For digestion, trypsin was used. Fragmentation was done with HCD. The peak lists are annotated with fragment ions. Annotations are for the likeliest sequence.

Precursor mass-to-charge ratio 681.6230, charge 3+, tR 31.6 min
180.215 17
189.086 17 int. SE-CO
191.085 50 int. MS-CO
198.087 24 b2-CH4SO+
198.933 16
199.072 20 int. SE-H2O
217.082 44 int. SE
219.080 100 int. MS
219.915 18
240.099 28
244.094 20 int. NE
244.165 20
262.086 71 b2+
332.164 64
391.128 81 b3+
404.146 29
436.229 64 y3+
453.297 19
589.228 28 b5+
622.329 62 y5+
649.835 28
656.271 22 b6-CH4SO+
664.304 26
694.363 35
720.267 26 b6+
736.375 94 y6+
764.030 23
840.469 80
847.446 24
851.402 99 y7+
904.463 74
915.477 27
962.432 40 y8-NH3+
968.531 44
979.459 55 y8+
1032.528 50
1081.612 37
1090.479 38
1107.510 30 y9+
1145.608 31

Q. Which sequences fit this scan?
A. M[+15.9949]NEPTMSEQQDNSVNFR (confidence 99%)

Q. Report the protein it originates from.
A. ATP-dependent RNA helicase DeaD (deaD-1, Q8KET5), residues 14 to 30.